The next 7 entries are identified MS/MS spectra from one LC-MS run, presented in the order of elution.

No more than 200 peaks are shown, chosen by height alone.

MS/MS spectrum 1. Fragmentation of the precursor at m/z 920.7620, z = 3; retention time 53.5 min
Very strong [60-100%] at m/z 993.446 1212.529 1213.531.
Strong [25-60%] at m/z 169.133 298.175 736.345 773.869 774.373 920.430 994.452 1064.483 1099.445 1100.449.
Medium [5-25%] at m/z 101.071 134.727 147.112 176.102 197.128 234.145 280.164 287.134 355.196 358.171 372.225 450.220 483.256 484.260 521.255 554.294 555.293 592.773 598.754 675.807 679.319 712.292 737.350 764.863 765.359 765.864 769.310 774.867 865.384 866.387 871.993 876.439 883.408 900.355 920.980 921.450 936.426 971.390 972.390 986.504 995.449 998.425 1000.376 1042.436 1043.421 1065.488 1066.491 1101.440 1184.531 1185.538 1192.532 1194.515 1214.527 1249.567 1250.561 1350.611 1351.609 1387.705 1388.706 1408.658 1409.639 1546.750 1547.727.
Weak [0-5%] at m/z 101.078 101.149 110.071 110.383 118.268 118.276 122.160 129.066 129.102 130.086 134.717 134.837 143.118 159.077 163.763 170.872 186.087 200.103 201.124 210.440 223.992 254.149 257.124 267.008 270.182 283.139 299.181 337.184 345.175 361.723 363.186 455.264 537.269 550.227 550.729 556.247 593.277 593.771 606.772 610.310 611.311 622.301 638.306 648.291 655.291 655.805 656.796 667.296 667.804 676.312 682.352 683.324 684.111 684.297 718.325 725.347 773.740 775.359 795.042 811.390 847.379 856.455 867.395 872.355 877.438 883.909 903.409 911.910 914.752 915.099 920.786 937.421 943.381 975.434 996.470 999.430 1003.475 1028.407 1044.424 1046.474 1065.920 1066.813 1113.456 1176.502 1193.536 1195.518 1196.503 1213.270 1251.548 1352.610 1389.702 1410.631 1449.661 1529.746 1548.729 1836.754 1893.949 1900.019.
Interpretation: VDGSSEHGMAAGIPVTGQAGAEGGTASESK picked at isotope +2 - firm
Molecular formula: C111H180N34O46S
Share of listed intensity explained: 77%
Bond coverage: 23 of 29
Interpreted peaks: imm(Q) 101.071, imm(H) 110.071, internal-AG 129.066, y1-H2O 129.102, y1-NH3 130.086, y1 147.112, internal-TG 159.077, internal-PV-CO 169.133, internal-GQ 186.087, internal-PV 197.128, internal-QA 200.103, internal-VT 201.124, y2 234.145, internal-GQA 257.124, internal-PVT-H2O 280.164, internal-TGQ 287.134, internal-PVT 298.175, internal-PVT isotope 299.181, y3-H2O 345.175, internal-PVTG 355.196, internal-TGQA 358.171, y3 363.186, y4 450.220, internal-PVTGQ 483.256, internal-PVTGQ isotope 484.260, y5 521.255, b12++ 550.227, b12++ isotope 550.729, internal-PVTGQA 554.294, internal-PVTGQA isotope 555.293, b13++ 606.772, y6 622.301, b14++ 655.291, y15-NH3++ 667.296, y15-NH3++ isotope 667.804, y15++ 675.807, y15++ isotope 676.312, y7 679.319, a7 684.297, b7 712.292, y8-H2O 718.325, y16++ 725.347, y8 736.345, y8 isotope 737.350, y17-H2O++ 764.863, y17-NH3++ 765.359, y17-NH3++ isotope 765.864, b8 769.310, y17++ 773.869, y17++ isotope 774.373, y17++ 2nd isotope 774.867, y9-H2O 847.379, y9 865.384, y9 isotope 866.387, y9 2nd isotope 867.395, a9 872.355, b19++ 883.408, b19++ isotope 883.909, b9 900.355, b20-NH3++ 903.409, b20++ 911.910, y10 936.426, b10 971.390, b10 isotope 972.390, y11-H2O 975.434, y11 993.446, y11 isotope 994.452, y11 2nd isotope 995.449, b11 1042.436, y12-H2O 1046.474, y12 1064.483, y12 isotope 1065.488, y12 2nd isotope 1066.491, b12 1099.445, b12 isotope 1100.449, a13 1184.531, a13 isotope 1185.538, y13 1192.532, y13 isotope 1193.536, b13-H2O 1194.515, b13-H2O isotope 1195.518, b13 1212.529, b13 isotope 1213.531, b13 2nd isotope 1214.527, y14 1249.567, y14 isotope 1250.561, y15 1350.611, y15 isotope 1351.609, y15 2nd isotope 1352.610, b15 1408.658, y16 1449.661, y17 1546.750

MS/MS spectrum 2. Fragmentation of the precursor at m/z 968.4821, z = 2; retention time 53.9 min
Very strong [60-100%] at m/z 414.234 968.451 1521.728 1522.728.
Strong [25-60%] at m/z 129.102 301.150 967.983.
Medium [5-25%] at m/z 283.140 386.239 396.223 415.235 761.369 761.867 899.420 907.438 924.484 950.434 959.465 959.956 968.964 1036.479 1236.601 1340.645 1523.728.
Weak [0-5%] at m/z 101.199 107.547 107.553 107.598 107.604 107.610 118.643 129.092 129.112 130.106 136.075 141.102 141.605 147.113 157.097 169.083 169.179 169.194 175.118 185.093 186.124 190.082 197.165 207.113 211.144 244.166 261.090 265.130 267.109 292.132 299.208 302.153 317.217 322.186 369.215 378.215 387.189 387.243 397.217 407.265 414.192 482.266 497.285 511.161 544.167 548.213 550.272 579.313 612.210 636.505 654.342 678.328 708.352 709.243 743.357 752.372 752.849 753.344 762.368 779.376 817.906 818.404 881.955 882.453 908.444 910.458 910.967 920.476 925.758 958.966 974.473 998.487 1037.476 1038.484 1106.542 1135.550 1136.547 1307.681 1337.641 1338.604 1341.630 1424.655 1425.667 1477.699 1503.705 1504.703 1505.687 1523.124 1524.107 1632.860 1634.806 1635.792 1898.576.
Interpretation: N(deam)GKIPSTTVEQTQNNFR picked at isotope +1 - good
Molecular formula: C81H131N25O30
Share of listed intensity explained: 62%
Bond coverage: 14 of 16
Taxon: Marchantia polymorpha
Interpreted peaks: imm(R) 129.112, internal-PS-CO 157.097, y1 175.118, internal-PS 185.093, internal-GK 186.124, internal-IP 211.144, b3-H2O 283.140, internal-GKI 299.208, b3 301.150, b3 isotope 302.153, y2 322.186, a4 386.239, internal-PSTT 387.189, a4 isotope 387.243, b4-H2O 396.223, b4 414.234, b4 isotope 415.235, y4 550.272, y5 678.328, y13-NH3++ 752.849, y13-NH3++ isotope 753.344, y13++ 761.369, y13++ isotope 761.867, y13++ 2nd isotope 762.368, y6 779.376, y14++ 817.906, y14++ isotope 818.404, y15++ 881.955, y15++ isotope 882.453, y7 907.438, y7 isotope 908.444, y16++ 910.458, y16++ isotope 910.967, precursor-H2O++ 958.966, precursor-NH3++ 959.465, precursor++ 967.983, y8 1036.479, y8 isotope 1037.476, y8 2nd isotope 1038.484, y9 1135.550, y9 isotope 1136.547, y10 1236.601, y11 1337.641, y13-H2O 1503.705, y13-NH3 1504.703, y13 1521.728, y13 isotope 1522.728, y13 2nd isotope 1523.728, y14 1634.806

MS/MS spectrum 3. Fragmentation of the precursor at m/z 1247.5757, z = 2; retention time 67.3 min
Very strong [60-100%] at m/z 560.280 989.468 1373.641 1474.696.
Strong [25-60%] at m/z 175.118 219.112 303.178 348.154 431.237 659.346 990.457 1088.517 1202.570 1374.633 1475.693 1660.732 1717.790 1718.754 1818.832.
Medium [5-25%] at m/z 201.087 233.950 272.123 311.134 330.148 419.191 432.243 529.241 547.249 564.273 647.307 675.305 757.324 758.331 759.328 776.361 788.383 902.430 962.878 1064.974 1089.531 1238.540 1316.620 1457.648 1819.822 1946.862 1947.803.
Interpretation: FAEAQQTGWTGNNVSNEVEQQR picked at isotope +1 - firm
Molecular formula: C104H157N33O39
Share of listed intensity explained: 85%
Bond coverage: 20 of 21
Interpreted peaks: y1 175.118, internal-AE 201.087, b2 219.112, internal-AEA 272.123, y2 303.178, b3-H2O 330.148, b3 348.154, b4 419.191, y3 431.237, y3 isotope 432.243, b5-H2O 529.241, b5 547.249, y4 560.280, y5 659.346, b6 675.305, b7-H2O 758.331, b7-H2O isotope 759.328, b7 776.361, y6 788.383, y7 902.430, y8 989.468, y19-NH3++ 1064.974, y9 1088.517, y10 1202.570, precursor-NH3++ 1238.540, y11 1316.620, y12 1373.641, y13-NH3 1457.648, y13 1474.696, y13 isotope 1475.693, y14 1660.732, y15 1717.790, y16 1818.832, y16 isotope 1819.822, y17 1946.862

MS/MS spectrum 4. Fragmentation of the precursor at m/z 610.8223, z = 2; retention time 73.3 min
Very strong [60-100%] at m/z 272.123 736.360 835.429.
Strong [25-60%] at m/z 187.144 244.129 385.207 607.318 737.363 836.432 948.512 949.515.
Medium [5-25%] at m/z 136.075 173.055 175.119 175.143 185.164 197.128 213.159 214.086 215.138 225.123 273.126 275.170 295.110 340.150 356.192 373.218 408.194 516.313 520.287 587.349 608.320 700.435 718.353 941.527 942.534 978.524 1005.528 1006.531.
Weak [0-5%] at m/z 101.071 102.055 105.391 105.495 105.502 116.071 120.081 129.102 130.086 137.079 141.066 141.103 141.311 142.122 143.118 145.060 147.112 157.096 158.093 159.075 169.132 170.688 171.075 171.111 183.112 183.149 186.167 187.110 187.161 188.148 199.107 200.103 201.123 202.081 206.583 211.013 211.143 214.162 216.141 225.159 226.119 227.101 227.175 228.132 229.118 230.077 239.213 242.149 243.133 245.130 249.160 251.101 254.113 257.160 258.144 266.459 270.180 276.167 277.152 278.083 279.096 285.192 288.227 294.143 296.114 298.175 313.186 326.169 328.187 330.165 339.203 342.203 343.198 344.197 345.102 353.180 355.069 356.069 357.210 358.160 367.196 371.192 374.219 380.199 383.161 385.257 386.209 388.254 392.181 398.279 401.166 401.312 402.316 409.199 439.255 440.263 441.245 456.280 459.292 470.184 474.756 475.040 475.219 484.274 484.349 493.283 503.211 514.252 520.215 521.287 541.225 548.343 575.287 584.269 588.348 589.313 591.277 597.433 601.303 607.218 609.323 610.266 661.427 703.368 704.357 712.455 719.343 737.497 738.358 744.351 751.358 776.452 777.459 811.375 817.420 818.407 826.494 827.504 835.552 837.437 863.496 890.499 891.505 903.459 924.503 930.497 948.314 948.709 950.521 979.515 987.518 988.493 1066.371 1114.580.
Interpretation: DGVLVESFPTR picked at isotope +1 - firm
Molecular formula: C54H86N14O18
Share of listed intensity explained: 62%
Bond coverage: 9 of 10
Interpreted peaks: imm(E) 102.055, imm(F) 120.081, internal-GV-CO 129.102, a2 145.060, internal-GV 157.096, y1-NH3 158.093, internal-PT-CO 171.111, b2 173.055, y1 175.119, internal-VL-CO 185.164, internal-VL-CO isotope 186.167, internal-PT 199.107, internal-VE-CO 201.123, internal-VL 213.159, internal-VL isotope 214.162, internal-VE 229.118, a3 244.129, a3 isotope 245.130, b3-H2O 254.113, internal-GVL 270.180, b3 272.123, b3 isotope 273.126, y2 276.167, internal-LVE 342.203, y3-NH3 356.192, a4 357.210, b4-H2O 367.196, y3 373.218, y3 isotope 374.219, b4 385.207, b4 isotope 386.209, a5 456.280, y8++ 474.756, b5 484.274, y4 520.287, y4 isotope 521.287, y5-H2O 589.313, y5 607.318, y5 isotope 608.320, y5 2nd isotope 609.323, y6-H2O 718.353, y6 736.360, y6 isotope 737.363, y7-H2O 817.420, y7-NH3 818.407, y7 835.429, y7 isotope 836.432, y7 2nd isotope 837.437, y8-H2O 930.497, y8 948.512, y8 isotope 949.515, y8 2nd isotope 950.521

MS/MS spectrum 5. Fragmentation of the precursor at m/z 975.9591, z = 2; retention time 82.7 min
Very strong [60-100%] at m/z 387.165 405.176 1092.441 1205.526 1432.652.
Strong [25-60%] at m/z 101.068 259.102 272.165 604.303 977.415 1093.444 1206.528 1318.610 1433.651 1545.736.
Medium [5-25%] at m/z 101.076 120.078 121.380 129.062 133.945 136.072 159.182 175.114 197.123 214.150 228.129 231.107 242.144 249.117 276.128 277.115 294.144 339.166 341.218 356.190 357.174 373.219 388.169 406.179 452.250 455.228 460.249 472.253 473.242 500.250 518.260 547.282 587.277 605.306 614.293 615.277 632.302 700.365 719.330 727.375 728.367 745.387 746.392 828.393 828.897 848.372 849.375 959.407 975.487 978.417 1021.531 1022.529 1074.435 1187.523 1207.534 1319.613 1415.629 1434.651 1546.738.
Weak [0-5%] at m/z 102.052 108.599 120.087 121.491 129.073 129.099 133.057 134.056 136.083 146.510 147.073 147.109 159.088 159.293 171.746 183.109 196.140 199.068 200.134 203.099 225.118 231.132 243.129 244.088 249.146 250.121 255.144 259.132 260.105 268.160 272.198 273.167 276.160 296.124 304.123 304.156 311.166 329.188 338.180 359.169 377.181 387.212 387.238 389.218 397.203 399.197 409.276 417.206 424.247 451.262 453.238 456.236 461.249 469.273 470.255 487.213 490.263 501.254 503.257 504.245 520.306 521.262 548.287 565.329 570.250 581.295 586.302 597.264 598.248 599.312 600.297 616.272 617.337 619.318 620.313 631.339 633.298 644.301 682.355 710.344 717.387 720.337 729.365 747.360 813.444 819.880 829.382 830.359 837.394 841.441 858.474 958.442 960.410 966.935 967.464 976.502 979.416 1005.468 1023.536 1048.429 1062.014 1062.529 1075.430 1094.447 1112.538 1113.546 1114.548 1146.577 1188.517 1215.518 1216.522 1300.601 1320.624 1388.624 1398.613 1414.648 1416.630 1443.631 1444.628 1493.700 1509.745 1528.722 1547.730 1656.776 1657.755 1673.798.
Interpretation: EFQINLLDEEDGSSTPR picked at isotope +1 - firm
Molecular formula: C82H128N22O33
Share of listed intensity explained: 64%
Bond coverage: 12 of 16
Interpreted peaks: y2-NH3 255.144, b2 277.115, internal-INL 341.218, y3-NH3 356.190, y3 373.219, a3 377.181, b3-H2O 387.165, b3-H2O isotope 388.169, internal-FQI 389.218, b3 405.176, b3 isotope 406.179, y4 460.249, y4 isotope 461.249, internal-QINL 469.273, a4 490.263, b4-H2O 500.250, b4-H2O isotope 501.254, internal-FQIN 503.257, b4 518.260, y5 547.282, y5 isotope 548.287, y6-NH3 587.277, y6 604.303, y6 isotope 605.306, b5-H2O 614.293, b5-NH3 615.277, b5 632.302, a6 717.387, y7 719.330, y7 isotope 720.337, b6-H2O 727.375, b6 745.387, b6 isotope 746.392, y15-H2O++ 828.393, y15-H2O++ isotope 828.897, y8-H2O 830.359, y15++ 837.394, b7-NH3 841.441, y8 848.372, y8 isotope 849.375, b7 858.474, y9-H2O 959.407, y9-H2O isotope 960.410, precursor-NH3++ 966.935, y10-H2O 1074.435, y10-H2O isotope 1075.430, y10 1092.441, y10 isotope 1093.444, y10 2nd isotope 1094.447, y11-H2O 1187.523, y11-H2O isotope 1188.517, y11 1205.526, y11 isotope 1206.528, y11 2nd isotope 1207.534, y12-H2O 1300.601, y12 1318.610, y12 isotope 1319.613, y12 2nd isotope 1320.624, y13-H2O 1414.648, y13-NH3 1415.629, y13-NH3 isotope 1416.630, y13 1432.652, y13 isotope 1433.651, y13 2nd isotope 1434.651, y14-NH3 1528.722, y14 1545.736, y14 isotope 1546.738, y14 2nd isotope 1547.730, y15-NH3 1656.776, y15 1673.798

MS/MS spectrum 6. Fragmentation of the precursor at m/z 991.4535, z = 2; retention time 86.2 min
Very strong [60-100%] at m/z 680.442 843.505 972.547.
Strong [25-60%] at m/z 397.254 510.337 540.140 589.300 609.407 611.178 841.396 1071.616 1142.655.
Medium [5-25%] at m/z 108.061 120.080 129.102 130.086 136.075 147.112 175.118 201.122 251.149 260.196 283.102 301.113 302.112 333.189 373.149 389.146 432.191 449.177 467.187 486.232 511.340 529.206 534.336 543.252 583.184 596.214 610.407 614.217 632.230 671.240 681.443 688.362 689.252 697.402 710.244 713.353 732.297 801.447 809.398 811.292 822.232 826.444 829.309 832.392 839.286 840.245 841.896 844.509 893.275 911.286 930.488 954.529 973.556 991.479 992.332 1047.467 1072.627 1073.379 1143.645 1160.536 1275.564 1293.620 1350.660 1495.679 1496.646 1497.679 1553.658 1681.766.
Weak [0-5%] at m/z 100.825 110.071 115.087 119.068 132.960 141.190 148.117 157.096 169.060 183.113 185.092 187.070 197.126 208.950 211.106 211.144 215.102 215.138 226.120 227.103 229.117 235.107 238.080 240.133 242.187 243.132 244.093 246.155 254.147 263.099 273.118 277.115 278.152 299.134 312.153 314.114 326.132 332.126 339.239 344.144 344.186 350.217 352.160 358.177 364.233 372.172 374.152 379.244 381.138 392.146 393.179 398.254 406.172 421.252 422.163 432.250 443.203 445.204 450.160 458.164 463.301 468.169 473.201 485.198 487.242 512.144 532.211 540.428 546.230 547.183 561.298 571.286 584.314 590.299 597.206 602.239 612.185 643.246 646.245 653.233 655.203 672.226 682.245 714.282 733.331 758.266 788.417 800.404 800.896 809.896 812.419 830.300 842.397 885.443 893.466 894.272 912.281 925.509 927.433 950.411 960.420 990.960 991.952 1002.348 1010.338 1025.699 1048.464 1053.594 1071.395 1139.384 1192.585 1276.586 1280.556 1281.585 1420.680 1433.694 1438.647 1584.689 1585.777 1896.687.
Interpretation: EGNPSM(ox)GC(triox)AVEYAVLHLK - good
Molecular formula: C83H132N22O30S2
Share of listed intensity explained: 61%
Bond coverage: 15 of 17
Interpreted peaks: imm(H) 110.071, y1-H2O 129.102, y1-NH3 130.086, imm(Y) 136.075, y1 147.112, y1 isotope 148.117, internal-PS-CO 157.096, b2-H2O 169.060, internal-PS 185.092, b2 187.070, internal-VE-CO 201.122, internal-VE-H2O 211.106, internal-VE 229.117, internal-YA 235.107, y2-H2O 242.187, internal-LH 251.149, y2 260.196, a3 273.118, b3-H2O 283.102, internal-NPS 299.134, b3 301.113, internal-PSM(ox)-H2O 314.114, internal-PSM(ox) 332.126, internal-VLH 350.217, internal-LHL 364.233, y3-H2O 379.244, b4-NH3 381.138, internal-PSM(ox)G 389.146, y3 397.254, y3 isotope 398.254, internal-AVLH 421.252, internal-VLHL 463.301, b5-H2O 467.187, b5-NH3 468.169, b5 485.198, y4 510.337, y4 isotope 511.340, internal-PSM(ox)GC(triox) 540.140, y5 609.407, y5 isotope 610.407, internal-PSM(ox)GC(triox)A 611.178, internal-PSM(ox)GC(triox)A isotope 612.185, b6-H2O 614.217, b6 632.230, b7-H2O 671.240, b7-NH3 672.226, y6 680.442, y6 isotope 681.443, b7 689.252, y15-CH4SO++ 809.398, y15-CH4SO++ isotope 809.896, b8-H2O 822.232, y15-H2O++ 832.392, b8 840.245, y15++ 841.396, y15++ isotope 841.896, y15++ 2nd isotope 842.397, y7 843.505, y7 isotope 844.509, b9-H2O 893.275, b9-H2O isotope 894.272, b9 911.286, b9 isotope 912.281, y8-H2O 954.529, y8 972.547, y8 isotope 973.556, y9 1071.616, y9 isotope 1072.627, b11 1139.384, y10 1142.655, y12 1350.660, y13-CH4SO 1433.694

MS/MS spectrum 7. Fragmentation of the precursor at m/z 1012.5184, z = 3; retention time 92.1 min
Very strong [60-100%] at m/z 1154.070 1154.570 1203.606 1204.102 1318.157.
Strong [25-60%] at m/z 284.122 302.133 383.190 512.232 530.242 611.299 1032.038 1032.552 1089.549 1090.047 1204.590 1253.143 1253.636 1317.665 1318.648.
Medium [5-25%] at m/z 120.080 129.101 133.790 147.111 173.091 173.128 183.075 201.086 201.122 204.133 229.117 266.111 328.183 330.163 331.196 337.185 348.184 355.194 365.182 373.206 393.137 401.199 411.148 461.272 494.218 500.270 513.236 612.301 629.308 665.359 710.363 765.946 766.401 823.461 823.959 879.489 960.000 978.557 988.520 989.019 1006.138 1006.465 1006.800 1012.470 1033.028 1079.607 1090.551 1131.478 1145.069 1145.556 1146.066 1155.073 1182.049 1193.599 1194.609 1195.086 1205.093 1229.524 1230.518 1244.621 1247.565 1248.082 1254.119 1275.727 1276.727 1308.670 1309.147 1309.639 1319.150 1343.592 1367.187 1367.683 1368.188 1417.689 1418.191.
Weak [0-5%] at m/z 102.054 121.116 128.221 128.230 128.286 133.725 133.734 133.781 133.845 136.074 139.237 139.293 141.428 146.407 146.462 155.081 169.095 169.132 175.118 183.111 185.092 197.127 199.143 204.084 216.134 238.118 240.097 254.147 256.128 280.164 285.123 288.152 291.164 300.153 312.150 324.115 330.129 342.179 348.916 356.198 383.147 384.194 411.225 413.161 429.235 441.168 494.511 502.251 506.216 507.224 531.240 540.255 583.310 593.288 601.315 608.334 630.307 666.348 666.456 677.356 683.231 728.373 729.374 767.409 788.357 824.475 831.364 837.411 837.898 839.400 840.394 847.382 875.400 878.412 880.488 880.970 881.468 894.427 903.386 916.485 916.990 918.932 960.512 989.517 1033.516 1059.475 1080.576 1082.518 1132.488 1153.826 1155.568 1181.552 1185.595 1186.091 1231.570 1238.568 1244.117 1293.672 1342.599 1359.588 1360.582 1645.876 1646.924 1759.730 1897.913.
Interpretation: EATVEVVEDSGSADDRVPVTVITGFLGSGK picked at isotope +1 - firm
Molecular formula: C130H212N34O49
Share of listed intensity explained: 74%
Bond coverage: 26 of 29
Taxon: Marchantia polymorpha
Interpreted peaks: a1 102.054, imm(F) 120.080, y1-H2O 129.101, y1 147.111, internal-VP-CO 169.132, a2 173.091, internal-TV-CO 173.128, b2-H2O 183.075, internal-TV-H2O 183.111, internal-VP 197.127, internal-VV 199.143, b2 201.086, internal-TV 201.122, y2 204.133, internal-VE 229.117, b3-H2O 284.122, b3-H2O isotope 285.123, y3 291.164, b3 302.133, internal-VEV 328.183, internal-TVE 330.163, y4 348.184, a4 373.206, b4-H2O 383.190, b4-H2O isotope 384.194, b4 401.199, y5 461.272, a5 502.251, b5-H2O 512.232, b5-H2O isotope 513.236, b5 530.242, b5 isotope 531.240, a6 601.315, y6 608.334, b6-H2O 611.299, b6-H2O isotope 612.301, b6 629.308, b6 isotope 630.307, y7 665.359, b7-H2O 710.363, b7 728.373, b7 isotope 729.374, y15++ 765.946, y8 766.401, y8 isotope 767.409, y16++ 823.461, y16++ isotope 823.959, b8-H2O 839.400, y9 879.489, y9 isotope 880.488, y17++ 880.970, y17++ isotope 881.468, y18++ 916.485, y18++ isotope 916.990, y19++ 960.000, y10 978.557, y20++ 988.520, y20++ isotope 989.019, y20++ 2nd isotope 989.517, y21++ 1032.038, b10 1059.475, y11 1079.607, y22++ 1089.549, y22++ isotope 1090.047, y22++ 2nd isotope 1090.551, y23-H2O++ 1145.069, y23-NH3++ 1145.556, y23-NH3++ isotope 1146.066, y23++ 1154.070, y23++ isotope 1154.570, y23++ 2nd isotope 1155.073, y23++ 3rd isotope 1155.568, b23++ 1185.595, b23++ isotope 1186.091, y24-H2O++ 1194.609, y24-NH3++ 1195.086, y24++ 1203.606, y24++ isotope 1204.102, y25-H2O++ 1244.117, y25-H2O++ isotope 1244.621, y25++ 1253.143, y25++ isotope 1253.636, y13 1275.727, y13 isotope 1276.727, y26-H2O++ 1308.670, y26-NH3++ 1309.147, y26-NH3++ isotope 1309.639, y26++ 1317.665, y26++ isotope 1318.157, y26++ 2nd isotope 1318.648, y26++ 3rd isotope 1319.150, y27++ 1367.187, y27++ isotope 1367.683, y27++ 2nd isotope 1368.188, y28++ 1417.689, y28++ isotope 1418.191

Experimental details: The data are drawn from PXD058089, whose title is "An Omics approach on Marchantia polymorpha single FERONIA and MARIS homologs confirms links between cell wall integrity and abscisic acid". Species of origin: Marchantia polymorpha. The study compares Marchantia polymorpha knock-down mutants of the FERONIA homolog (Mpfer-1) and the MARIS homolog (Mpmri-1) with wild-type Tak-1 and Tak-2 by transcriptomics and proteomics. It asks how these cell wall integrity components regulate defense and abscisic acid responses. Thalli with rhizoids ground, urea/DTT extraction, chloroform-methanol precipitation, trypsin digest; pooled library SCX StageTip fractionation; EASY-nLC 1200 C18 nanoLC, Q Exactive Plus, data-dependent Top15 HCD. Sample conditions: run type: fraction series; material: thallus with rhizoids; pooled conditions: Tak-1, Tak-2, Mpfer-1, Mpmri-1; extract: strong cation exchange fractionation; fraction: SCX fraction 5. Protein cleavage by trypsin. The peptide ions were fragmented by HCD; the mass spectrometer was Q Exactive Plus.